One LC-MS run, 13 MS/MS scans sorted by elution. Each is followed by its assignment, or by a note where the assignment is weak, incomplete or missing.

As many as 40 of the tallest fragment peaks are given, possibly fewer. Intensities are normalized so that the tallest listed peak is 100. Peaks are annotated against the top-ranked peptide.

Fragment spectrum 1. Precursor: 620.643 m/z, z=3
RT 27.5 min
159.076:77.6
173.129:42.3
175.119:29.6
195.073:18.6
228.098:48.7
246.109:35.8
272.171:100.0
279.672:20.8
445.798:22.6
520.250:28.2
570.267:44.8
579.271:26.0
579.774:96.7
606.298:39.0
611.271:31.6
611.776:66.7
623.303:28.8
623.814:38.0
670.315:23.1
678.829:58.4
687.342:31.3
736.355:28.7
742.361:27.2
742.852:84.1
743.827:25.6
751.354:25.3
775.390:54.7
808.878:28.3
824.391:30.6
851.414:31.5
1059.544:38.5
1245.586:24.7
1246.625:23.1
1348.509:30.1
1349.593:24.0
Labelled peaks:
775.390,y6
1059.544,y9
1245.586,y11
623.303,y11(2+)
687.342,y12(2+)
751.354,y13(2+)
851.414,y15(2+)
159.076,b2
246.109,b3
678.829,y12-NH3(2+)
742.361,y13-H2O(2+)
742.852,y13-NH3(2+)
228.098,b3-H2O
Ranking:
- SASLQQGEGNIDQEKQK [strong]
Measured neutral mass: 1858.907 Da

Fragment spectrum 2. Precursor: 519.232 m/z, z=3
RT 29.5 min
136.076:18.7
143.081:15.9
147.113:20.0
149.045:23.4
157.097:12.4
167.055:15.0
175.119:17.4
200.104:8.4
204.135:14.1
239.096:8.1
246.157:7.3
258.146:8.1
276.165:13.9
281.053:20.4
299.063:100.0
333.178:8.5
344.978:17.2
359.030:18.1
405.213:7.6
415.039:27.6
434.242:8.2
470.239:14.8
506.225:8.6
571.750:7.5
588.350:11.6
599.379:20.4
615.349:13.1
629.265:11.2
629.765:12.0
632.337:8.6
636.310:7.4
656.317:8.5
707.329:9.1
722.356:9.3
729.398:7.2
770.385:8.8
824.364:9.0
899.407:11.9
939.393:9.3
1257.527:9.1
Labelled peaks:
147.113,y1
204.135,y2
333.178,y3
470.239,y4
656.317,y5
899.407,y7
571.750,y9(2+)
1257.527,y10
629.265,y10(2+)
143.081,b2
200.104,b3
629.765,y10(2+) iso1
Ranking:
- AAGVDDQENWHEGK [very strong]
Measured neutral mass: 1554.674 Da

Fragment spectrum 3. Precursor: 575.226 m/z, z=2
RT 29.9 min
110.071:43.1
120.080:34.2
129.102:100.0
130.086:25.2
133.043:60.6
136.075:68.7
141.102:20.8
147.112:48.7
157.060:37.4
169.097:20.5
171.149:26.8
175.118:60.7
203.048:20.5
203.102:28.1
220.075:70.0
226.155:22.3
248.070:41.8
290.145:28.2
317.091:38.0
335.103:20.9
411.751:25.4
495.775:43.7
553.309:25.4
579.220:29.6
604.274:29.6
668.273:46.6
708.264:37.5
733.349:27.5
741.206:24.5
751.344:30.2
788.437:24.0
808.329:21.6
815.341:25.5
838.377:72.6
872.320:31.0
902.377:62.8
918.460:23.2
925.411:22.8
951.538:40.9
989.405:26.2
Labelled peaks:
147.112,y1
668.273,y5
815.341,y6
902.377,y7
989.405,y8
248.070,b2
335.103,b3
129.102,y1-H2O
130.086,y1-NH3
604.274,y5-CH4SO
751.344,y6-CH4SO
838.377,y7-CH4SO
925.411,y8-CH4SO
317.091,b3-H2O
133.043,a1
220.075,a2
120.080,Imm-F
Ranking:
- C[+57.0215]SSFM[+15.9949]ENMK [weak]
- C[+57.0215]SSFMENM[+15.9949]K [weak]
The fragments leave the site open.
Measured neutral mass: 1148.437 Da

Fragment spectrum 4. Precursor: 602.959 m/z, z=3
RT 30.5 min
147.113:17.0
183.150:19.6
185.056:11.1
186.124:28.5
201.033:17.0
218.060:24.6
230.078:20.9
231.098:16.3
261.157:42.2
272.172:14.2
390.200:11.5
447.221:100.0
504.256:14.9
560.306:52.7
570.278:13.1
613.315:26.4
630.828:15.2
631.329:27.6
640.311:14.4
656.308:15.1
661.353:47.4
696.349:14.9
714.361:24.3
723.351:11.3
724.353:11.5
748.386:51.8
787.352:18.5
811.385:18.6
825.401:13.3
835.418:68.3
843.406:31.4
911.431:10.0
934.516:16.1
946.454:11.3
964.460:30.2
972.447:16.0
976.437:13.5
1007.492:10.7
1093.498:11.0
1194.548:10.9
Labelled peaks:
147.113,y1
261.157,y3
390.200,y4
447.221,y5
560.306,y6
661.353,y7
748.386,y8
835.418,y9
964.460,y10
1093.498,y11
1194.548,y12
218.060,b2
613.315,b6
714.361,b7
843.406,b8
972.447,b9
186.124,y2-H2O
946.454,y10-H2O
696.349,b7-H2O
825.401,b8-H2O
231.098,internal-TE
570.278,internal-PITEE
Ranking:
- GC[+57.0215]GKPITEESSTLGEGGK [very strong]
Measured neutral mass: 1805.855 Da

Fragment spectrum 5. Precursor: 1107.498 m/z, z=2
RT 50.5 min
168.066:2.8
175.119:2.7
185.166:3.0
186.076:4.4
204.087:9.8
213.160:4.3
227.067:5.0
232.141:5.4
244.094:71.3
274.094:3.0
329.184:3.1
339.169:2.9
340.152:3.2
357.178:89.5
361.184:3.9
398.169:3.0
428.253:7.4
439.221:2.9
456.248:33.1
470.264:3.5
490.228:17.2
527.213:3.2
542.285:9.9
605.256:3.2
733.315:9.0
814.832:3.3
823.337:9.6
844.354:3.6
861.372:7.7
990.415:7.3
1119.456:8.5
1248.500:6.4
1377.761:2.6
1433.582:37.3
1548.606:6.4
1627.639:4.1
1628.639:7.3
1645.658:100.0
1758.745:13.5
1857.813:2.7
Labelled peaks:
175.119,y1
232.141,y2
361.184,y3
490.228,y4
605.256,y5
733.315,y7
861.372,y8
990.415,y9
1119.456,y10
1248.500,y11
1433.582,y13
1548.606,y14
1645.658,y15
823.337,y15(2+)
1758.745,y16
1857.813,y17
244.094,b2
357.178,b3
456.248,b4
1627.639,y15-H2O
1628.639,y15-NH3
227.067,b2-NH3
339.169,b3-H2O
340.152,b3-NH3
439.221,b4-NH3
329.184,a3
428.253,a4
185.166,internal-LV-CO
213.160,internal-LV
398.169,internal-PDGQ
527.213,internal-PDGQE
Ranking:
- DQLVIPDGQEEEQGADEEGR [very strong]
Measured neutral mass: 2212.981 Da

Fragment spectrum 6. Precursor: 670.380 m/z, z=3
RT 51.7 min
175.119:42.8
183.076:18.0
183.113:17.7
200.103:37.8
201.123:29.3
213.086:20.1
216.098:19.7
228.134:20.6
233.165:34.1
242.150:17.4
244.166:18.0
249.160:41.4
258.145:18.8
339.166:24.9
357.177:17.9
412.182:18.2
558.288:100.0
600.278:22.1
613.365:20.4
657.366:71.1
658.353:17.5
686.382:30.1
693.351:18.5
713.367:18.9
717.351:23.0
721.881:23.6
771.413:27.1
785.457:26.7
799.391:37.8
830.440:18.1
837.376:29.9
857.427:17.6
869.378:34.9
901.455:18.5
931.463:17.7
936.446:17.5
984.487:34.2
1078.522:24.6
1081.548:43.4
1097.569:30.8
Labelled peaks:
558.288,y5
686.382,y6
984.487,b10
1097.569,b11
258.145,y2-H2O
249.160,a2
242.150,internal-GIA
412.182,internal-PANE
Ranking:
- YLQGHSGIAGLLLKPANEK [weak]
Measured neutral mass: 2008.118 Da

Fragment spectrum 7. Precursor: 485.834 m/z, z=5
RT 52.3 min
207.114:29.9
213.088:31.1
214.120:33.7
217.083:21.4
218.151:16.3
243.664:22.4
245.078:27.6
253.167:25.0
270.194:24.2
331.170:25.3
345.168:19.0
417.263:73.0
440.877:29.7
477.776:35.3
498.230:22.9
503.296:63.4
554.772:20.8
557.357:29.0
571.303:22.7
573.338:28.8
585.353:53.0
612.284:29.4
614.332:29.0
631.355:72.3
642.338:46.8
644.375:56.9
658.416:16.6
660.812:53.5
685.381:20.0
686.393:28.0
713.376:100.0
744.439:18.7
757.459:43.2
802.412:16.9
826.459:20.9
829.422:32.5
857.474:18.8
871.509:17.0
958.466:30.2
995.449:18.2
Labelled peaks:
218.151,y2
995.449,y9
498.230,y9(2+)
554.772,y10(2+)
612.284,y11(2+)
660.812,y12(2+)
440.877,y12(3+)
270.194,b2
417.263,b3
585.353,b5
829.422,b7
958.466,b8
253.167,b2-NH3
557.357,a5
Ranking:
- LRFPAEDEFPDLSGHNNHMAK [very strong]
Measured neutral mass: 2424.134 Da

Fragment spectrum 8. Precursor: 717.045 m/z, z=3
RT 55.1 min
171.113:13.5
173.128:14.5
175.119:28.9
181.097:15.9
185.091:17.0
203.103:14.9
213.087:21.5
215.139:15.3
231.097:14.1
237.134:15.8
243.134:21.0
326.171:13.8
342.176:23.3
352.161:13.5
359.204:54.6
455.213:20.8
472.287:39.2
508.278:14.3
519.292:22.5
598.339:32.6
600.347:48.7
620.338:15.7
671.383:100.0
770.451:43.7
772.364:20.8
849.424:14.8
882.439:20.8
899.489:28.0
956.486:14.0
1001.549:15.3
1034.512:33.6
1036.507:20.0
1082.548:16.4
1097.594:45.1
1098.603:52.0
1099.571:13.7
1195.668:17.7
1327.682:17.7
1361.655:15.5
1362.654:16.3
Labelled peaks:
175.119,y1
359.204,y3
472.287,y4
600.347,y5
671.383,y6
770.451,y7
899.489,y8
1097.594,y10
1327.682,y12
231.097,b2
342.176,y3-NH3
213.087,b2-H2O
326.171,b3-H2O
455.213,b4-H2O
1034.512,b9-H2O
1361.655,b12-H2O
203.103,a2
171.113,internal-VA
185.091,internal-PS
215.139,internal-TI
237.134,internal-VH
243.134,internal-IE
1098.603,y10 iso1
1362.654,b12-H2O iso1
Ranking:
- ETIELVHTEPTEVAQLPSR [very strong]
Measured neutral mass: 2148.113 Da

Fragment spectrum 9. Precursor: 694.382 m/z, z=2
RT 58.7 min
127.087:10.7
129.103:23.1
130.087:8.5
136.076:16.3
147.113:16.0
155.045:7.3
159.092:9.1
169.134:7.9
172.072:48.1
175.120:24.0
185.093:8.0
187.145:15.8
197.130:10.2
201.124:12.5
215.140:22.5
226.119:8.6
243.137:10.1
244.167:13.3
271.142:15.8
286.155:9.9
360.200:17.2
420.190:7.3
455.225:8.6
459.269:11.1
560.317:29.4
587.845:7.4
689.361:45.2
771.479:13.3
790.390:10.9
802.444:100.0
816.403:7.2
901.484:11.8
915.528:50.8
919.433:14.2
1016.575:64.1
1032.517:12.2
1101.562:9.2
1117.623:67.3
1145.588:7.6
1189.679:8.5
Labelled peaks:
175.120,y1
360.200,y3
459.269,y4
560.317,y5
689.361,y6
802.444,y7
915.528,y8
1016.575,y9
1117.623,y10
172.072,b2
271.142,b3
286.155,y2-NH3
155.045,b2-NH3
455.225,b5-H2O
187.145,internal-TI-CO
197.130,internal-TI-H2O
201.124,internal-VT
215.140,internal-TI
243.137,internal-LE
Ranking:
- GNVTTILETVGQR [very strong]
Measured neutral mass: 1386.749 Da

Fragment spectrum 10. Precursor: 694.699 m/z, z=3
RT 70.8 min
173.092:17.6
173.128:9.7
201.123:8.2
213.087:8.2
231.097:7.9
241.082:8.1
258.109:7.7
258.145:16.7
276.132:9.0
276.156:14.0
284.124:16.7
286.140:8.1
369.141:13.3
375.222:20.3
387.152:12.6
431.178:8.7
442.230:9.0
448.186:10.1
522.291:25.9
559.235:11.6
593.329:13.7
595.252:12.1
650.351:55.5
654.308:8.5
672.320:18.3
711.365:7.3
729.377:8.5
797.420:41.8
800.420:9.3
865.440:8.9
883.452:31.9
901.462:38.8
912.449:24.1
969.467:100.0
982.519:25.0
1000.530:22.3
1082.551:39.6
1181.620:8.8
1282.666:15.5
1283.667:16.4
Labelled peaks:
276.156,y2
375.222,y3
522.291,y4
593.329,y5
650.351,y6
797.420,y7
912.449,y8
969.467,y9
1082.551,y10
1181.620,y11
1282.666,y12
173.092,b2
431.178,b4
559.235,b5
672.320,b6
800.420,b7
901.462,b8
1000.530,b9
258.145,y2-H2O
284.124,b3-H2O
654.308,b6-H2O
883.452,b8-H2O
442.230,b8-H2O(2+)
982.519,b9-H2O
173.128,internal-TV-CO
201.123,internal-TV
213.087,internal-TE-H2O
231.097,internal-TE
258.109,internal-EQ
276.132,internal-FGA
286.140,internal-IGD
369.141,internal-EEQ-H2O
387.152,internal-EEQ
1283.667,y12 iso1
Ranking:
- ATEEQLKTVIGDFGAFVEK [very strong]
Measured neutral mass: 2081.075 Da

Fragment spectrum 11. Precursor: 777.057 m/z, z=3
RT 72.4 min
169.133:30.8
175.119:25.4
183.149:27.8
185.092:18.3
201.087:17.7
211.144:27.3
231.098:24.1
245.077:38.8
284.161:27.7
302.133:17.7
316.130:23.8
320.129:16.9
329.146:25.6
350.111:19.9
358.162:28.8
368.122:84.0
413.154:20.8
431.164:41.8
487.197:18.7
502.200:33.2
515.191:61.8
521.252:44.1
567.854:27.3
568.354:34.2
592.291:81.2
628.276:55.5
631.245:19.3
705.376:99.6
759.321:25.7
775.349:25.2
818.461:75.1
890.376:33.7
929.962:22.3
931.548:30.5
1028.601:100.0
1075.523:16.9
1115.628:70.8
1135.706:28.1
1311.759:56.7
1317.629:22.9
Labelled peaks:
1075.523,y9
1317.629,y11
929.962,y15(2+)
245.077,b2
358.162,b3
Ranking:
- EDLIWELLNQAQEHYGKDK [strong]
Measured neutral mass: 2328.149 Da

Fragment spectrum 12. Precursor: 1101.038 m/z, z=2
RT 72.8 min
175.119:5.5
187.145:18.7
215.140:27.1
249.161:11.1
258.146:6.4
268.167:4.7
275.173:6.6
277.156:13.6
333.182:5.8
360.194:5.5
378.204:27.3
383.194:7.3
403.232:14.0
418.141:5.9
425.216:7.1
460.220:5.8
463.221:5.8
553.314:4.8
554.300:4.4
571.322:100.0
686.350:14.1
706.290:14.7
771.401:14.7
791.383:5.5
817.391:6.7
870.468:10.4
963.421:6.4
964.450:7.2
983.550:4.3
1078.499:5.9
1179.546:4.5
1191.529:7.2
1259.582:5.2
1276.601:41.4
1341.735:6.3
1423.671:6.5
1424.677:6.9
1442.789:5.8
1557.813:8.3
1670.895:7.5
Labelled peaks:
275.173,y2
403.232,y4
571.322,y6
686.350,y7
817.391,y8
964.450,y9
1078.499,y10
1179.546,y11
1276.601,y12
1423.671,y13
215.140,b2
378.204,b3
258.146,y2-NH3
554.300,y6-NH3
1259.582,y12-NH3
360.194,b3-H2O
187.145,a2
249.161,internal-LY-CO
277.156,internal-LY
425.216,internal-PAGAQ
460.220,internal-FPTN
463.221,internal-YLAD
706.290,internal-PTNFMD
1424.677,y13 iso1
Ranking:
- TLYLADTFPTNFMDPAGAQK [very strong]
Measured neutral mass: 2200.061 Da

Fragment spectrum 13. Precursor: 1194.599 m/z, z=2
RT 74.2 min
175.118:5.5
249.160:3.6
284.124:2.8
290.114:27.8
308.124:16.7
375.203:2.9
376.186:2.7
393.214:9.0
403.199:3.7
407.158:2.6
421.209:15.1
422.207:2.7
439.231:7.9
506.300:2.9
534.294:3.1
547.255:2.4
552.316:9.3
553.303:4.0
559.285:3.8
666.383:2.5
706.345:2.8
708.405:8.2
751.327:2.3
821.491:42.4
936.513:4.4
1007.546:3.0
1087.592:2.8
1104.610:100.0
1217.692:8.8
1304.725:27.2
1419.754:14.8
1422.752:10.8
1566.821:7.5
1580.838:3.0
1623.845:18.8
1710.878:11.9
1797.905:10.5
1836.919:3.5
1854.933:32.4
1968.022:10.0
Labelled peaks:
175.118,y1
559.285,y5
706.345,y6
1422.752,y12
1580.838,y14
Ranking:
- LQSYMNAGTPMYLVIFPEGTR [strong]
Measured neutral mass: 2387.183 Da
Looks chimeric with: GSYIIGSSGFDSIPADLGVIYTR (2+, m/z 1194.61): b3 308.124, b4 421.209, y3 439.231, b5 534.294, y4 552.316, y6 708.405, y7 821.491, y8 936.513, y10 1104.610, y11 1217.692, y12 1304.725, y13 1419.754, y14 1566.821, y15 1623.845, y16 1710.878, y17 1797.905, y18 1854.933, y19 1968.022

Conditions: Organism of origin: Zalophus californianus. Sample conditions: material: cerebrospinal fluid; setting: stranded animals in rehabilitation, collected post-mortem. Proteolytic enzyme: trypsin. The data come from Orbitrap Fusion Lumos.